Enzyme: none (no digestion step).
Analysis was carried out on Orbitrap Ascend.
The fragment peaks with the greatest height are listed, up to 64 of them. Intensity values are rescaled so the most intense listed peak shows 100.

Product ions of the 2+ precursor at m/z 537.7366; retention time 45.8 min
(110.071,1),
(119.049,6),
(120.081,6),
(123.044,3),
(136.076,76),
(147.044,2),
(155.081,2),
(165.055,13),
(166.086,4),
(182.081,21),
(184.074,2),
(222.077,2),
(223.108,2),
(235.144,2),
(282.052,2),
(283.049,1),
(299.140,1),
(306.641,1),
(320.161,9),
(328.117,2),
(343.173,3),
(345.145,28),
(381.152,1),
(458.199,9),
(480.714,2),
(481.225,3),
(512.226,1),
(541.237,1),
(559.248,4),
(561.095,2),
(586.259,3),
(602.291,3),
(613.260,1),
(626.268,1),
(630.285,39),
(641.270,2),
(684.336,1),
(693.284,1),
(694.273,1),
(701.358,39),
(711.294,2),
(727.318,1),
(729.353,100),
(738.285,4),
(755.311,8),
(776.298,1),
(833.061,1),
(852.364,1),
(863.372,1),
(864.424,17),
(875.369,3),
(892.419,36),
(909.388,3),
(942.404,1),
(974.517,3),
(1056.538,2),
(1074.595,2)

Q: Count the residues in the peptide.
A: The peptide has 9 residues.

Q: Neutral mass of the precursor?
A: 1073.459 Da; that is (m/z − 1.00728) times 2.

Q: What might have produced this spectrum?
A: NPYHNEPGF (prob. 99%)

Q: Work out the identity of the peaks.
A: Imm-H at 110.071, Imm-F at 120.081, Imm-Y at 136.076, y1 at 166.086, y2 at 223.108, y3 at 320.161, int. HNE at 381.152, y8++ at 480.714, b4 at 512.226, b5 at 626.268, int. PYHNE at 641.270, a6 at 727.318, b6-NH3 at 738.285, b6 at 755.311, b7 at 852.364, y7 at 863.372, b8 at 909.388, y8-H2O at 942.404

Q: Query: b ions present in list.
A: b4, b5, b6, b7 and b8.

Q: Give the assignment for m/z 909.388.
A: At m/z 909.388: b8, corresponding to the first 8 residues (NPYHNEPG), charge 1+.

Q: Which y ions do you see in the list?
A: y1, y2, y3, y7 and y8.

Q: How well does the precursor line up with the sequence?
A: The deviation from the calculated m/z of 537.7356 is +1.8 ppm.